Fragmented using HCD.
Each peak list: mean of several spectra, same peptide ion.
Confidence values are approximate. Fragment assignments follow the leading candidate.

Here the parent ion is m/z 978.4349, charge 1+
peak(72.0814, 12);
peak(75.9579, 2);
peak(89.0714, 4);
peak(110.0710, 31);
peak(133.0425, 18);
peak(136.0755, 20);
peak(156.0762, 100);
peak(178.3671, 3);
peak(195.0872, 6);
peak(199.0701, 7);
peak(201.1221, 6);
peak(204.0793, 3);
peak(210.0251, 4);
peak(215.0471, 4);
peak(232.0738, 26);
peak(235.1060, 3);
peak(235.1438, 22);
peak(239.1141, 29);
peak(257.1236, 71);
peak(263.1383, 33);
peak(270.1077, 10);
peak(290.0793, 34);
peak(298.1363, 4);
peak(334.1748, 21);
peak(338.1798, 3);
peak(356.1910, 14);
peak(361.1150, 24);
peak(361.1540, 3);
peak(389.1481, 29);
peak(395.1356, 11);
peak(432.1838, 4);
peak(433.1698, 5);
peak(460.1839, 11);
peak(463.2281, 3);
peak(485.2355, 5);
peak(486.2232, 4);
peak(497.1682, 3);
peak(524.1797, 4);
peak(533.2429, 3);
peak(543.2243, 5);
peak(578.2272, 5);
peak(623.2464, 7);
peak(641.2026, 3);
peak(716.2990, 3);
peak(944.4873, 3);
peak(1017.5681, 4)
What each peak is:
156.0762 → y(1)
257.1236 → y(2)
356.1910 → y(3)
485.2355 → y(4)
716.2990 → y(6)
263.1383 → b(2)
334.1748 → b(3)
623.2464 → b(5)
239.1141 → y(2)-H2O
338.1798 → y(3)-H2O
235.1438 → a(2)
201.1221 → VT internal
204.0793 → AC(+57.02)-CO internal
232.0738 → AC(+57.02) internal
235.1060 → YA internal
290.0793 → C(+57.02)E internal
361.1150 → AC(+57.02)E internal
389.1481 → C(+57.02)EV internal
395.1356 → YAC(+57.02) internal
460.1839 → AC(+57.02)EV internal
524.1797 → YAC(+57.02)E internal
72.0814 → imm V
110.0710 → imm H
133.0425 → imm C(cam)
136.0755 → imm Y
Plausible peptides:
1. VYAC(+57.02)EVTH, 0.99
PTMs: carbamidomethylation on C4 | Molecular formula: C42H63N11O14S | Matched intensity: 86% | Bond coverage: 6 of 7 | Order taken from the database: V1-Y2